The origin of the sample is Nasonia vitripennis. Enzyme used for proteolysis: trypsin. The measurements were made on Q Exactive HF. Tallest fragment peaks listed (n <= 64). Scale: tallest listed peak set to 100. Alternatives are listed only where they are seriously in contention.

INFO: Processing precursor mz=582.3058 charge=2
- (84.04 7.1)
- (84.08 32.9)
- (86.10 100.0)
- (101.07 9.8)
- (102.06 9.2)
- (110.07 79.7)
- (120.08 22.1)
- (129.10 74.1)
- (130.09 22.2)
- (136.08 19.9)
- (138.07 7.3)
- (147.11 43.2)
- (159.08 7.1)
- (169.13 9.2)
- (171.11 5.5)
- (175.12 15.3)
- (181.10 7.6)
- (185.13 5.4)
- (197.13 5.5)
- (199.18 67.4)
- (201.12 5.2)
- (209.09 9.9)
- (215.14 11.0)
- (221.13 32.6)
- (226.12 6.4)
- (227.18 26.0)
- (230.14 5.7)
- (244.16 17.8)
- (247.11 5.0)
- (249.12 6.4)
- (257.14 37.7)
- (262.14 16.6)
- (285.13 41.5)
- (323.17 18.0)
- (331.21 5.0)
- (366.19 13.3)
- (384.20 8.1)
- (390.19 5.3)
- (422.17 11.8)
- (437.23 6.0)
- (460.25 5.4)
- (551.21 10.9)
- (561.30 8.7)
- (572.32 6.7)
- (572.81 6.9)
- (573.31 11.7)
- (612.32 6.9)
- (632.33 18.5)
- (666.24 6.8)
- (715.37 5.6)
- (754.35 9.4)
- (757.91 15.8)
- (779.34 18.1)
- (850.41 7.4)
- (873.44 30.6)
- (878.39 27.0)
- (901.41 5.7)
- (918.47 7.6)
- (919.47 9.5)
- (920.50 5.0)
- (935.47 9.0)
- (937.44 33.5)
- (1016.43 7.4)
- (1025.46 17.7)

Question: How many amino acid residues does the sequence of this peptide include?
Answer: It has 11 residues.

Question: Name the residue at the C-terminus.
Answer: R (arginine).

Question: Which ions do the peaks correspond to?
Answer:
  86.10 imm. L/I
  199.18 a2
  937.44 y9
  873.44 y9-CH4SO
  227.18 b2
  632.33 y6
  175.12 y1
  573.31 parent-H2O++
  102.06 imm. E
  561.30 y5
  850.41 y8
  84.04 imm. E-H2O
  715.37 y7-CH4SO
  460.25 y4
  390.19 y7++
  331.21 y3

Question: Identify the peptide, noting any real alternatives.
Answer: ILSAM(ox)ATEGVR
Probability: 0.99
Looks chimeric with: HFVLDEC(cam)DK (2+), giving y1 147.11, y2 262.14, b2 285.13, b3 384.20, y3 422.17, y4 551.21, b5 612.32, y5 666.24, y7 878.39, y8 1025.46